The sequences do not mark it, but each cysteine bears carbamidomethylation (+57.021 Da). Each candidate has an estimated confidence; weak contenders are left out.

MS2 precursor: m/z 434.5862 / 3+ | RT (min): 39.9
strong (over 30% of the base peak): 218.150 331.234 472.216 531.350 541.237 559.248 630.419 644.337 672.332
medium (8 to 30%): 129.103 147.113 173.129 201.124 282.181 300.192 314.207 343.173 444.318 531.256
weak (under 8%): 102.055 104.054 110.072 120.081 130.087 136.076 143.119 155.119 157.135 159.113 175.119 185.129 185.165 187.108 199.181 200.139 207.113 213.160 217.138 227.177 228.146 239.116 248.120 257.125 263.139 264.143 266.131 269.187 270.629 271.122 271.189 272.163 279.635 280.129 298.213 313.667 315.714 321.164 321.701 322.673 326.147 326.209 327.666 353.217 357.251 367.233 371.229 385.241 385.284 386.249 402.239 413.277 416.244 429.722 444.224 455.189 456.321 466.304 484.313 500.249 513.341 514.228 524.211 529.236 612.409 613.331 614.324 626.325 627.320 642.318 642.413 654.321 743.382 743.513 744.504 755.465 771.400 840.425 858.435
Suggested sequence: RADESLVSIIAK
Probability correct: 99%
Molecular formula: C56H100N16O19
Error: +1.3 ppm
Bonds covered: 10 of 11
Source protein: PspA/IM30 family protein (GPY51_15470, A0A6L9JN24)
Protein positions: 44-55
Protein's organism: Photorhabdus laumondii
Residues the ladder does not order: R1-A2
Peak assignments:
* 102.055 = immonium E
* 129.103 = y1-H2O
* 130.087 = y1-NH3
* 147.113 = y1
* 157.135 = IA-CO internal
* 159.113 = VS-CO internal
* 185.129 = IA internal
* 185.165 = LV-CO internal
* 187.108 = VS internal
* 199.181 = II-CO internal
* 200.139 = y2-H2O
* 201.124 = y2-NH3
* 213.160 = LV internal
* 218.150 = y2
* 227.177 = II internal
* 228.146 = b2
* 271.122 = b5-H2O++
* 280.129 = b5++
* 282.181 = SLV-H2O internal
* 298.213 = IIA internal
* 300.192 = SLV internal
* 314.207 = y3-NH3
* 315.714 = y6++
* 326.147 = b3-NH3
* 327.666 = b6-H2O++
* 331.234 = y3
* 343.173 = b3
* 385.241 = SIIA internal
* 386.249 = SIIA internal isotope
* 413.277 = LVSI internal
* 429.722 = b8++
* 444.224 = a4
* 444.318 = y4
* 455.189 = b4-NH3
* 472.216 = b4
* 513.341 = y5-H2O
* 531.256 = a5
* 531.350 = y5
* 541.237 = b5-H2O
* 559.248 = b5
* 612.409 = y6-H2O
* 630.419 = y6
* 644.337 = a6
* 654.321 = b6-H2O
* 672.332 = b6
* 771.400 = b7
* 840.425 = b8-H2O
* 858.435 = b8

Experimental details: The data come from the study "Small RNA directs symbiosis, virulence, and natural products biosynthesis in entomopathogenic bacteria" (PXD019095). The material is from Photorhabdus laumondii. Digested with trypsin. Note that the instrument was Q Exactive.